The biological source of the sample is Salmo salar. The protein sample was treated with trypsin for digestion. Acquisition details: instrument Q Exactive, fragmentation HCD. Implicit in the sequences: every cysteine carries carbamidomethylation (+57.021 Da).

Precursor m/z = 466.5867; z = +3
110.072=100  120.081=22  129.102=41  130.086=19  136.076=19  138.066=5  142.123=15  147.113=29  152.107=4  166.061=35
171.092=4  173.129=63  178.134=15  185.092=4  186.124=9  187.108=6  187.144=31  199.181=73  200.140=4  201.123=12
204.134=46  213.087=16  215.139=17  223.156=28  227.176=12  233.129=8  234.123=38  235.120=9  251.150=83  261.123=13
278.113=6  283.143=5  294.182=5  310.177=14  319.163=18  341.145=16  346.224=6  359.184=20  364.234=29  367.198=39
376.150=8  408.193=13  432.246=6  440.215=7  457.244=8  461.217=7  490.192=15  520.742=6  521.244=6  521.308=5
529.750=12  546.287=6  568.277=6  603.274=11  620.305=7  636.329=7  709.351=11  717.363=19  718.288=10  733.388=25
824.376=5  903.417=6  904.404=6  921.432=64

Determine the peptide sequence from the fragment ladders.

Neutral precursor mass: 1396.738 Da, from m/z 466.5867 at charge 3+.

y series, C-terminal residue first, counted from water plus a proton (19.018):
y1 147.113: +128.095 = K
y2 204.134: +57.021 = G
y3 319.163: +115.029 = perhaps D
y4 432.246: +113.083 = L/I
y5 546.287: +114.041 = N
y6 709.351: +163.064 = Y
y7 824.376: +115.025 = D
y8 921.432: +97.056 = P
Taking the last y ion from MH+ leaves 476.31 = a gap, left open

What the steps support is [476.31]PDYNL[115.029]GK; they leave the rest open. L is written for L/I.

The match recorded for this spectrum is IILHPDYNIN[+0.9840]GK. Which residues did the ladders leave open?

476.31: IILH, 476.311 by calculation
115.029: N[+0.9840], 115.027 by calculation
The whole peptide comes to 1396.735 Da, against 1396.738 measured.

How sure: 99%
Peak assignments:
mz,ion
110.07,immonium H
199.18,a2
921.43,y8
204.13,y2
129.10,y1-H2O
364.23,internal ILH
147.11,y1
130.09,y1-NH3
136.08,immonium Y
319.16,y3
490.19,internal PDYN
529.75,y9^2
227.18,b2
603.27,internal PDYNI
709.35,y6
186.12,y2-H2O
376.15,internal PDY
461.22,y8^2
521.24,y9-H2O^2 M+1
520.74,y9-H2O^2
903.42,y8-H2O
187.11,y2-NH3
432.25,y4
546.29,y5
904.40,y8-NH3
824.38,y7